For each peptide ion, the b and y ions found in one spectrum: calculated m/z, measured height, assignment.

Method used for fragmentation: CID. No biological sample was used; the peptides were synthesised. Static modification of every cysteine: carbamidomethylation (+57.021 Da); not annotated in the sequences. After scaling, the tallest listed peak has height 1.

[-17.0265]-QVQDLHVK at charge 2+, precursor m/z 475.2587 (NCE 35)
{147.113, 0.090} y1
{211.108, 0.150} b2
{246.181, 0.290} y2
{339.166, 0.450} b3
{352.672, 0.060} b6++
{370.208, 0.250} y6++
{383.240, 0.670} y3
{419.743, 0.020} y7++
{454.193, 0.560} b4
{496.324, 0.480} y4
{567.277, 0.080} b5
{611.351, 1.000} y5
{704.336, 0.520} b6
{739.410, 0.090} y6
{803.405, 0.380} b7

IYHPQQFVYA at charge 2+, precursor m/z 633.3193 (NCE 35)
{253.118, 0.460} y2
{352.187, 0.010} y3
{414.214, 0.040} b3
{457.730, 0.040} b7++
{499.255, 0.030} y4
{507.264, 0.260} b8++
{576.777, 0.010} y9++
{588.795, 0.860} b9++
{639.325, 0.010} b5
{767.383, 0.030} b6
{852.425, 0.020} y7
{914.452, 0.050} b7
{1013.520, 1.000} b8

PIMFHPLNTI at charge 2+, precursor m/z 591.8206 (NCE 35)
{211.144, 0.170} b2
{233.150, 0.080} y2
{313.660, 0.020} b5++
{342.185, 0.080} b3
{347.193, 0.060} y3
{362.186, 0.010} b6++
{418.728, 0.030} b7++
{460.277, 0.060} y4
{475.749, 0.330} b8++
{486.752, 0.030} y8++
{489.253, 0.070} b4
{526.273, 1.000} b9++
{543.294, 0.220} y9++
{557.329, 1.000} y5
{626.312, 0.770} b5
{694.388, 0.210} y6
{723.365, 0.120} b6
{836.449, 0.280} b7
{841.457, 0.280} y7
{950.492, 0.240} b8
{972.497, 0.940} y8
{1051.539, 0.110} b9
{1085.581, 0.080} y9

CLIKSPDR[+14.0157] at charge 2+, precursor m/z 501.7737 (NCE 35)
{189.135, 0.400} y1
{258.154, 0.010} b4++
{274.122, 0.560} b2
{304.162, 0.010} y2
{308.674, 0.060} y5++
{365.216, 0.100} y6++
{387.206, 0.630} b3
{401.214, 0.290} y3
{407.710, 0.010} b7++
{421.758, 0.150} y7++
{488.246, 1.000} y4
{515.301, 0.040} b4
{602.333, 0.150} b5
{616.341, 0.950} y5
{699.386, 0.010} b6
{729.425, 0.710} y6
{814.413, 0.400} b7
{842.509, 0.010} y7

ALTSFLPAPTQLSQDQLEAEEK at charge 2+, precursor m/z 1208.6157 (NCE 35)
{405.198, 0.010} y3
{476.235, 0.061} y4
{520.277, 0.051} b5
{605.278, 0.071} y5
{633.361, 0.112} b6
{718.362, 0.031} y6
{801.451, 0.061} b8
{808.394, 0.102} y14++
{843.913, 0.020} y15++
{846.420, 0.041} y7
{892.439, 0.551} y16++
{948.981, 0.337} y17++
{961.447, 0.082} y8
{1022.515, 0.031} y18++
{1066.031, 0.051} y19++
{1089.506, 0.041} y9
{1116.555, 0.051} y20++
{1127.609, 0.020} b11
{1176.538, 0.214} y10
{1240.694, 0.041} b12
{1289.622, 0.092} y11
{1327.726, 0.010} b13
{1417.681, 0.031} y12
{1455.784, 0.020} b14
{1518.728, 0.010} y13
{1570.811, 0.020} b15
{1615.781, 0.479} y14
{1686.818, 0.051} y15
{1698.870, 0.010} b16
{1783.871, 1.000} y16
{1811.954, 0.020} b17
{1896.955, 0.061} y17
{1940.996, 0.031} b18

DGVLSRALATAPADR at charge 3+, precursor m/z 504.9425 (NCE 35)
{173.056, 0.028} b2
{175.119, 0.014} y1
{229.622, 0.097} y4++
{265.140, 0.014} y5++
{272.124, 0.167} b3
{315.664, 0.042} y6++
{350.193, 0.014} b7++
{351.182, 0.042} y7++
{361.183, 0.028} y3
{385.208, 0.069} b4
{406.735, 0.153} b8++
{442.253, 0.264} b9++
{458.236, 1.000} y4
{472.240, 0.028} b5
{492.777, 0.375} b10++
{521.294, 0.028} y10++
{528.296, 0.625} b11++
{529.273, 0.167} y5
{564.810, 0.083} y11++
{612.341, 0.514} b13++
{621.352, 0.389} y12++
{628.341, 0.014} b6
{630.321, 0.153} y6
{670.886, 0.014} y13++
{699.378, 0.056} b7
{701.358, 0.125} y7
{812.462, 0.069} b8
{883.500, 0.056} b9
{1055.584, 0.028} b11

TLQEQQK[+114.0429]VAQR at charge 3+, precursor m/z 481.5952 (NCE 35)
{175.119, 0.030} y1
{187.611, 0.030} y3++
{215.139, 0.200} b2
{303.178, 0.040} y2
{343.198, 0.040} b3
{358.214, 0.130} y5++
{374.215, 0.290} y3
{422.243, 0.080} y6++
{472.240, 0.100} b4
{473.283, 0.270} y4
{486.273, 0.010} y7++
{535.285, 0.060} b8++
{550.794, 0.210} y8++
{570.804, 0.040} b9++
{600.299, 0.090} b5
{614.823, 1.000} y9++
{634.833, 0.110} b10++
{671.365, 0.070} y10++
{715.421, 0.030} y5
{728.357, 0.050} b6

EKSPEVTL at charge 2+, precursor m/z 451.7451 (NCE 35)
{132.102, 0.154} y1
{233.150, 1.000} y2
{332.218, 0.115} y3
{386.198, 0.154} b7++
{442.230, 0.077} b4
{558.313, 0.115} y5
{645.345, 0.192} y6
{670.341, 0.115} b6
{771.388, 0.154} b7

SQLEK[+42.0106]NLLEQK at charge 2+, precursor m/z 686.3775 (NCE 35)
{216.098, 0.250} b2
{275.171, 0.260} y2
{329.182, 0.200} b3
{404.214, 0.730} y3
{457.769, 0.020} y7++
{458.225, 0.170} b4
{517.298, 0.700} y4
{522.290, 0.020} y8++
{578.832, 0.800} y9++
{613.325, 0.010} b10++
{628.330, 0.350} b5
{630.382, 0.240} y5
{642.862, 0.040} y10++
{742.373, 0.130} b6
{744.425, 0.760} y6
{855.457, 0.410} b7
{914.531, 0.690} y7
{968.541, 0.840} b8
{1043.573, 0.920} y8
{1097.584, 0.430} b9
{1156.657, 1.000} y9
{1225.642, 0.330} b10

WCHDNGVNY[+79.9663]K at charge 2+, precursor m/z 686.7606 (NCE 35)
{347.117, 0.150} b2
{357.127, 0.070} b5++
{385.637, 0.030} b6++
{387.663, 0.010} y6++
{390.142, 0.200} y2
{435.172, 0.020} b7++
{445.176, 0.030} y7++
{484.176, 0.190} b3
{492.193, 0.010} b8++
{504.185, 0.240} y3
{513.706, 1.000} y8++
{593.721, 0.290} y9++
{599.203, 0.330} b4
{603.254, 0.070} y4
{613.708, 0.130} b9++
{660.275, 0.390} y5
{713.246, 0.100} b5
{770.267, 0.040} b6
{774.318, 0.400} y6
{869.336, 0.180} b7
{889.345, 0.400} y7
{983.379, 0.140} b8
{1026.404, 0.700} y8
{1186.435, 0.010} y9
{1226.408, 0.170} b9

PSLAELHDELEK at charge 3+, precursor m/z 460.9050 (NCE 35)
{147.113, 0.060} y1
{185.092, 0.130} b2
{259.645, 0.020} y4++
{276.155, 0.020} y2
{298.176, 0.060} b3
{369.213, 0.060} b4
{374.703, 0.110} b7++
{385.688, 0.330} y6++
{389.239, 0.100} y3
{432.217, 0.160} b8++
{442.230, 0.940} y7++
{496.738, 0.210} b9++
{498.256, 0.280} b5
{506.751, 0.110} y8++
{518.282, 0.110} y4
{542.269, 0.400} y9++
{553.280, 0.130} b10++
{598.812, 0.650} y10++
{611.340, 0.070} b6
{617.801, 0.200} b11++
{633.309, 0.430} y5
{642.328, 1.000} y11++
{748.399, 0.020} b7
{770.368, 0.130} y6
{883.452, 0.050} y7
{992.468, 0.020} b9
{1012.495, 0.030} y8
{1083.532, 0.030} y9
{1105.552, 0.010} b10

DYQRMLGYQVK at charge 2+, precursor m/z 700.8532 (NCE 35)
{246.181, 0.060} y2
{279.098, 0.010} b2
{297.666, 0.020} y5++
{354.208, 0.020} y6++
{374.240, 0.050} y3
{407.156, 0.020} b3
{419.728, 0.010} y7++
{432.705, 0.060} b7++
{497.779, 0.030} y8++
{514.237, 0.080} b8++
{537.303, 0.120} y4
{561.808, 0.050} y9++
{563.257, 0.060} b4
{578.266, 0.100} b9++
{594.325, 0.170} y5
{627.800, 0.100} b10++
{643.340, 1.000} y10++
{694.298, 0.050} b5
{707.409, 0.030} y6
{807.382, 0.280} b6
{838.449, 0.050} y7
{864.403, 0.170} b7
{994.550, 0.040} y8
{1027.467, 0.220} b8
{1122.609, 0.020} y9
{1155.525, 0.270} b9
{1254.594, 0.280} b10

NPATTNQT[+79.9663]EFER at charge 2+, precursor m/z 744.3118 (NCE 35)
{212.103, 0.040} b2
{283.140, 0.110} b3
{304.162, 0.110} y2
{384.188, 0.120} b4
{445.176, 0.010} y6++
{451.230, 0.360} y3
{485.235, 0.040} b5
{502.198, 0.030} y7++
{552.721, 0.080} y8++
{580.273, 0.300} y4
{599.278, 0.100} b6
{603.245, 0.070} y9++
{638.764, 0.430} y10++
{687.290, 1.000} y11++
{727.337, 1.000} b7
{761.287, 0.130} y5
{889.345, 0.070} y6
{1003.388, 0.380} y7
{1037.394, 0.030} b9
{1104.436, 0.500} y8
{1184.462, 0.030} b10
{1205.483, 0.550} y9
{1276.521, 0.100} y10
{1313.505, 0.060} b11

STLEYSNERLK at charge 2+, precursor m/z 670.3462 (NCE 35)
{260.197, 0.030} y2
{302.171, 0.040} b3
{416.298, 0.240} y3
{431.214, 0.110} b4
{455.243, 0.120} y7++
{519.764, 0.160} y8++
{540.751, 0.020} b9++
{545.341, 0.090} y4
{576.306, 0.710} y9++
{594.277, 0.040} b5
{626.830, 0.080} y10++
{659.383, 0.230} y5
{746.416, 0.690} y6
{909.479, 1.000} y7
{924.395, 0.060} b8
{1038.521, 0.390} y8
{1080.496, 0.110} b9
{1151.605, 0.110} y9
{1193.580, 0.190} b10